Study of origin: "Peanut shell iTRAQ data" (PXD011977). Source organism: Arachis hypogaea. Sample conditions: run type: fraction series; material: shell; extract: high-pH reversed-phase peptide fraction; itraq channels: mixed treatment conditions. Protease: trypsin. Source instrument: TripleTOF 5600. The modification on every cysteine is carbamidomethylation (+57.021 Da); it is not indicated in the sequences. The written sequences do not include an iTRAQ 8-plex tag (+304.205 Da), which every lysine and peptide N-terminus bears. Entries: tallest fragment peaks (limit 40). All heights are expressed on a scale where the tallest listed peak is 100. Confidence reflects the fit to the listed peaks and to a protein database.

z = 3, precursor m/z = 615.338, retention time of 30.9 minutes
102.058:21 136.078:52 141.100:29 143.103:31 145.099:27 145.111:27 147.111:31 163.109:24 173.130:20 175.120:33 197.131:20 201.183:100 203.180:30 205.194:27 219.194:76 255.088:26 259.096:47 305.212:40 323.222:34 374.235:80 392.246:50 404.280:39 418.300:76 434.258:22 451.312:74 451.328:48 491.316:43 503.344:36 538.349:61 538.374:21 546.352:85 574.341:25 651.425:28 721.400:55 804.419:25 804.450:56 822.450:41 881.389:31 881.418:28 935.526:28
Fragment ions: y1 = 451.312, y2 = 538.349, y3 = 651.425, b1 = 392.246, b2 = 491.316, b4 = 721.400, b5 = 822.450, b6 = 935.526, b3-18 = 574.341, b5-18 = 804.450, tag ion = 305.212
Plausible peptides: {"SVTETIEELSK": "near certain"}
Mods: only the fixed ones | Elemental formula: C66[13C]14H138N18[15N]2O28 | Bonds covered: 8 of 10 | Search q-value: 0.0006